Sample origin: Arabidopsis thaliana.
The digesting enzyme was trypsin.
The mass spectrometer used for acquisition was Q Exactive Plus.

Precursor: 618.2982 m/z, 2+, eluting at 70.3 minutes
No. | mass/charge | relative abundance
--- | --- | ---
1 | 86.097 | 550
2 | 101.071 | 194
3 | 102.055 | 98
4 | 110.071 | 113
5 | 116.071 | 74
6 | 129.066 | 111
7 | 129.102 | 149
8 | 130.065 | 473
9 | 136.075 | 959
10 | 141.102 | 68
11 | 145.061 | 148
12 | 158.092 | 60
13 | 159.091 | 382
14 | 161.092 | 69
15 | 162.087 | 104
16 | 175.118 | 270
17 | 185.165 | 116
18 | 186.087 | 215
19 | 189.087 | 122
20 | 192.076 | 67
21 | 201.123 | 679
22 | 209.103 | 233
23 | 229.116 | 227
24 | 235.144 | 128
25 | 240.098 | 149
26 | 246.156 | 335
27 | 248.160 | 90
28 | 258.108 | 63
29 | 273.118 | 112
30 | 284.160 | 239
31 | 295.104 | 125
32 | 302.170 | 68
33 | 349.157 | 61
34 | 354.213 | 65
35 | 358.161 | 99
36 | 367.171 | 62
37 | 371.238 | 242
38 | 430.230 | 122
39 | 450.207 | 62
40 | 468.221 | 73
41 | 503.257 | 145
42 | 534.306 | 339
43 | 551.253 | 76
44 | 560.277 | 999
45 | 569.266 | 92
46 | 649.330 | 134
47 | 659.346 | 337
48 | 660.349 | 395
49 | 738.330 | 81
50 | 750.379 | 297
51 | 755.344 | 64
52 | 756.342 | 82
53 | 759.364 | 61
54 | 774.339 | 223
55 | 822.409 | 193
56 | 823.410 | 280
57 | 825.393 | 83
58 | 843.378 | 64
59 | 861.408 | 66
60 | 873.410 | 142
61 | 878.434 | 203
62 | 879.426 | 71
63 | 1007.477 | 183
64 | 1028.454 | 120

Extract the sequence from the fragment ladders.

The neutral mass is 1234.582 Da for the 2+ precursor at m/z 618.2982.

y series | from C-terminus | start H2O + H+ (19.018):
y1 175.118: +156.100 = R
y3 371.238: +196.120 = a gap that may be P + V (this step gives no order)
y4 534.306: +163.068 = Y
y5 649.330: +115.024 = D
y6 750.379: +101.049 = T
y7 878.434: +128.055 = Q
y8 1007.477: +129.043 = E
Mass difference, last y ion to MH+: 228.11 = a gap that may be D + L/I, or E + V, or M + P (this step gives no order)

b ladder from the N-terminus, baseline proton = 1.007:
b2 229.116: +228.109 = a gap that may be D + L/I, or E + V, or M + P (this step gives no order)
b3 358.161: +129.045 = E

Together the steps give [gap 228.109]EQTDY[gap 196.120]R, with each open stretch written as its mass.

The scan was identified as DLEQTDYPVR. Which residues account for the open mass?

DL weighs 228.111, for the gap of 228.109.
PV weighs 196.121, for the gap of 196.120.
Whole peptide: calculated 1234.583 Da, measured 1234.582.

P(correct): 99%
Fragment annotation: {"immonium L/I": 86.097, "immonium Q": 101.071, "immonium E": 102.055, "immonium Y": 136.075, "y1-NH3": 158.092, "y1": 175.118, "a2": 201.123, "b2": 229.116, "y3-NH3": 354.213, "b3": 358.161, "y3": 371.238, "y4": 534.306, "y5": 649.330, "y6": 750.379, "y7-NH3": 861.408, "y7": 878.434, "y8": 1007.477}